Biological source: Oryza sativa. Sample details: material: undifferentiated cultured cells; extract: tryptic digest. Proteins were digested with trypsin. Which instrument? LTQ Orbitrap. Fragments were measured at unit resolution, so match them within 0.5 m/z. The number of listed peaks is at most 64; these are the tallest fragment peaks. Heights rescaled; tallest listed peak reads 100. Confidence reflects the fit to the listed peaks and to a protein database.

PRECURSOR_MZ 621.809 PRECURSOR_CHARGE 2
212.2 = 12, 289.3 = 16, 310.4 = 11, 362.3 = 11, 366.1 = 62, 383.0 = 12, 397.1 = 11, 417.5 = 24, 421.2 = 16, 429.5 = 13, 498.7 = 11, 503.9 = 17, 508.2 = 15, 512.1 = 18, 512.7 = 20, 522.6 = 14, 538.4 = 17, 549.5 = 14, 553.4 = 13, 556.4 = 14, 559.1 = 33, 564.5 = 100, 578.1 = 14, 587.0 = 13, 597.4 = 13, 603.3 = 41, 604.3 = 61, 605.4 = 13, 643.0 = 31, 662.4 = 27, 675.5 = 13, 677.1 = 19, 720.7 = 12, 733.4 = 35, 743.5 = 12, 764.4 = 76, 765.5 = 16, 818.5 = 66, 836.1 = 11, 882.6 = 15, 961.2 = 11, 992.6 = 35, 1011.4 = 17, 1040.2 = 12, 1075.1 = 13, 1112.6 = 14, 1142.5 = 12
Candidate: SYDLSLFQNR
Confidence: 99%
Modified residues: none
Chemical formula: C55H83N15O18
Calculated mass: 1241.6041 Da
Backbone bonds with an ion: 6 of 9
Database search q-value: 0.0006
Measured neutral mass: 1241.603 Da
Fragment assignments: 564.5 -> y4; 764.4 -> y6; 366.1 -> b3; 992.6 -> y8; 417.5 -> y3; 765.5 -> y6 isotope; 289.3 -> y2; 383.0 -> y6 2+